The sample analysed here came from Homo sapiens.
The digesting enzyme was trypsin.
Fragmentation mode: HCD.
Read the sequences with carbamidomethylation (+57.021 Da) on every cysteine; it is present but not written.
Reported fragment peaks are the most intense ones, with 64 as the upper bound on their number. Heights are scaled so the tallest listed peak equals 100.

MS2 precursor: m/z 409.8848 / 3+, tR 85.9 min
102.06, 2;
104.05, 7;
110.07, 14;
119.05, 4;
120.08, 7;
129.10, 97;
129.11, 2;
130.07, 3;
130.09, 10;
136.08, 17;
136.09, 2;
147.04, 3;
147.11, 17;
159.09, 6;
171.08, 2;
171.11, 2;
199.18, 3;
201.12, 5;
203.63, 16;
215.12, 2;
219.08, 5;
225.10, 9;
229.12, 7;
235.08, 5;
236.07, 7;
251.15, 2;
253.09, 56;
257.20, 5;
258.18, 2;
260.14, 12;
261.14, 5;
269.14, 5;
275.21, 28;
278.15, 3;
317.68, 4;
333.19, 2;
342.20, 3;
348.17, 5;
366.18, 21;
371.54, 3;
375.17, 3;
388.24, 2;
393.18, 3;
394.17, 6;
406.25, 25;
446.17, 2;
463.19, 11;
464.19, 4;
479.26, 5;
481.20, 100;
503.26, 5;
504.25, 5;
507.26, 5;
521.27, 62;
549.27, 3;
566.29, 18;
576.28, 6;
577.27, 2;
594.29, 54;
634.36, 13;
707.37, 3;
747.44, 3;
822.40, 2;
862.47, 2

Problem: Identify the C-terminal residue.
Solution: Lysine, i.e. K.

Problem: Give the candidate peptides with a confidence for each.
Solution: DHLDLLDMKK
Confidence in the match: 0.99

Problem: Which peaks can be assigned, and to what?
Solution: 147.11 = y1; 275.21 = y2; 406.25 = y3; 203.63 = y3++; 521.27 = y4; 261.14 = y4++; 634.36 = y5; 317.68 = y5++; 747.44 = y6; 862.47 = y7; 371.54 = y9+++; 253.09 = b2; 366.18 = b3; 481.20 = b4; 594.29 = b5; 707.37 = b6; 822.40 = b7; 129.10 = y1-H2O; 130.09 = y1-NH3; 257.20 = y2-H2O; 258.18 = y2-NH3; 388.24 = y3-H2O; 503.26 = y4-H2O; 504.25 = y4-NH3; 235.08 = b2-H2O; 348.17 = b3-H2O; 463.19 = b4-H2O; 576.28 = b5-H2O; 225.10 = a2; 566.29 = a5; 201.12 = internal-LD-CO; 229.12 = internal-LD; 251.15 = internal-HL; 260.14 = internal-MK; 342.20 = internal-LDL; 375.17 = internal-DMK; 479.26 = internal-HLDL; 104.05 = immonium M; 110.07 = immonium H